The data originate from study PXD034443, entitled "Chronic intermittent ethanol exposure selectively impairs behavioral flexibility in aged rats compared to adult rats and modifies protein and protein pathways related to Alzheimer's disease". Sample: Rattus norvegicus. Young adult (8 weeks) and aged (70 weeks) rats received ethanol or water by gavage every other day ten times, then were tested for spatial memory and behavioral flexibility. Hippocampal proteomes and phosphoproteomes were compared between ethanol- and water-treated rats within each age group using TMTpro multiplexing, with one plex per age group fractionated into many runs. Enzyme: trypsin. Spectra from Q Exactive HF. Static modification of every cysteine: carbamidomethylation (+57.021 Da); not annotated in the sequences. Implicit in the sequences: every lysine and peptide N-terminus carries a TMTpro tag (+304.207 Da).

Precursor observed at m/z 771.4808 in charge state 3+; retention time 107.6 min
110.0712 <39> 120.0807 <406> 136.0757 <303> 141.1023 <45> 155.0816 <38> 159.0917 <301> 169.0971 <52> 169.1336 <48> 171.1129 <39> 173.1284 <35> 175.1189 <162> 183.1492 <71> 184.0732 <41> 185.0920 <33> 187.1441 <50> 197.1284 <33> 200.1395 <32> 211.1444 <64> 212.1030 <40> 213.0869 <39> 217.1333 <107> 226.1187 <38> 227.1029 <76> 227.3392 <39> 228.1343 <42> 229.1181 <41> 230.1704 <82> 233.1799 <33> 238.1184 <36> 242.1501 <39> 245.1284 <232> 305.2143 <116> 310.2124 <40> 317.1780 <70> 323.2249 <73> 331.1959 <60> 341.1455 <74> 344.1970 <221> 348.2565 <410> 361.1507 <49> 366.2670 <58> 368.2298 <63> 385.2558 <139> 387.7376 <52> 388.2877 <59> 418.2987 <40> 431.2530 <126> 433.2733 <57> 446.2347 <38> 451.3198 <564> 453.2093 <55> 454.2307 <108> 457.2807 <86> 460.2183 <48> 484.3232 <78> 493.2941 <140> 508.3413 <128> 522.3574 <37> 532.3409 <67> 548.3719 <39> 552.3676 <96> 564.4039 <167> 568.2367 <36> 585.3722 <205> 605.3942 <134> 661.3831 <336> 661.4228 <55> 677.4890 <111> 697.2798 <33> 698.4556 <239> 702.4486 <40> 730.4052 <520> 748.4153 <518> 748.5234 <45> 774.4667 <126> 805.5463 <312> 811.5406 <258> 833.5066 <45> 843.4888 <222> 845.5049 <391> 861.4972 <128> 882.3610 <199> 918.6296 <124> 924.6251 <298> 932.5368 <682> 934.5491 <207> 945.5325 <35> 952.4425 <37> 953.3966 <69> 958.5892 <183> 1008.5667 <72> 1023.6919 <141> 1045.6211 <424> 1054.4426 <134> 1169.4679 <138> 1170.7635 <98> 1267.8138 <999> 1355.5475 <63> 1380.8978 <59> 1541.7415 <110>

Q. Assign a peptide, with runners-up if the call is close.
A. STPASLALPFVLILTVPLR [secure]

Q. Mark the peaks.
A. y11 at 1267.8138, b7 at 932.5368, b5-H2O at 730.4052, b5 at 748.4153, b8 at 1045.6211, imm. F at 120.0807, b4 at 661.3831, y8 at 924.6251, y7 at 811.5406, y6 at 698.4556, int PF at 245.1284, b6-H2O at 843.4888, int PFV at 344.1970, y5 at 585.3722, y1 at 175.1189, y9 at 1023.6919, b2 at 493.2941, y3 at 385.2558, b6 at 861.4972, cleaved tag at 305.2143, int PF-CO at 217.1333, y10 at 1170.7635, int LPFV at 457.2807, y4 at 484.3232, int LP-CO at 183.1492, int LP at 211.1444, y3-NH3 at 368.2298, y12 at 1380.8978, int PA at 169.0971, int VP-CO at 169.1336, int PA-CO at 141.1023, a6 at 833.5066, int VPL at 310.2124, int VP at 197.1284

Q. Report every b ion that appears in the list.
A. b2, b4, b5, b6, b7 and b8.

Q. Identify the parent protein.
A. Band 3 anion transport protein (Slc4a1, P23562), residues 868 to 886 (other genes whose proteins hold it: 1).

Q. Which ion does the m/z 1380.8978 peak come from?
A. What appears at m/z 1380.8978 is y12, namely the last 12 residues (LPFVLILTVPLR), charge 1+.

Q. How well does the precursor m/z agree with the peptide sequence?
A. The theoretical value, m/z 771.4807, yields a relative error of +0.1 ppm.